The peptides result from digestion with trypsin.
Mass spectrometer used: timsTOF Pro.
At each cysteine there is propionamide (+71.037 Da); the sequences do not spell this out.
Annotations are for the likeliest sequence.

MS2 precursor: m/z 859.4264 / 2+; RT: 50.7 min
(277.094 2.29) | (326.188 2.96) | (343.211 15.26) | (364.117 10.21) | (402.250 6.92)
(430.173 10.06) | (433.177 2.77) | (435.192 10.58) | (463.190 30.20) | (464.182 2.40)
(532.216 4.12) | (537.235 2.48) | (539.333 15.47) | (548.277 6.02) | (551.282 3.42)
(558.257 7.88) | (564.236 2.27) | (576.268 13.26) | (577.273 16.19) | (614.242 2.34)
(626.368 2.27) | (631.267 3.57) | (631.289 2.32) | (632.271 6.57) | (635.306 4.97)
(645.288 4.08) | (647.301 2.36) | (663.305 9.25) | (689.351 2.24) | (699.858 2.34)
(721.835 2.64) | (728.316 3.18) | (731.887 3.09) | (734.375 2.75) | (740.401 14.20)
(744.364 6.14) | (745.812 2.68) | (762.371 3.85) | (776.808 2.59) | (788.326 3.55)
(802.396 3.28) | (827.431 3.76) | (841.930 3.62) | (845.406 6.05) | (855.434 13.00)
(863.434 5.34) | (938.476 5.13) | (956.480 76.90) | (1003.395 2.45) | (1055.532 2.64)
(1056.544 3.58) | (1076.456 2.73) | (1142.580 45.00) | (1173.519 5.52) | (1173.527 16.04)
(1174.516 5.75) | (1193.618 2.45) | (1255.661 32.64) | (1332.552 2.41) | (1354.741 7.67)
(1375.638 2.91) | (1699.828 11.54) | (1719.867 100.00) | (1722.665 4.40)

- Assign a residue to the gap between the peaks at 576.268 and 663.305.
  Gap of 87.037 observed, consistent with residue mass 87.032 for serine (S).

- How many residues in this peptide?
  Peptide length = 17 residues.

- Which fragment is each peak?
  y3 +PAR: 343.211
y5 +PV: 539.333
y6 +S: 626.368
y8 +GG: 740.401
y9 +D: 855.434
y10 +T: 956.480
y11 +V: 1055.532
y12 +S: 1142.580
y13 +L: 1255.661
y14 +V: 1354.741
b3 +SM[Oxidation]E: 364.117
b4 +V: 463.190
b5 +L: 576.268
b6 +S: 663.305
b7 +V: 762.371
b8 +T: 863.434
b14: 1375.638
y3-NH3: 326.188
y10-H2O: 938.476
b5-H2O: 558.257
b6-H2O: 645.288
b7-H2O: 744.364
b8-H2O: 845.406
a4: 435.192
a5: 548.277
a6: 635.306
a7: 734.375
prec-CH4SO(2+): 827.431

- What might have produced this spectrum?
  1. SM[Oxidation]EVLSVTDGGSPVPAR, near certain

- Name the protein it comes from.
  Serine/threonine-protein kinase BRSK2 (BRSK2, Q8IWQ3), residues 382 to 398.

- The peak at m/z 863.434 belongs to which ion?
  m/z 863.434 is due to b8, that is, the first 8 residues (SMEVLSVT), charge 1+.

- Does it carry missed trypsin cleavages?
  Count: 0.

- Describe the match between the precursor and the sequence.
  Theoretical m/z 859.4249; mass error +1.7 ppm.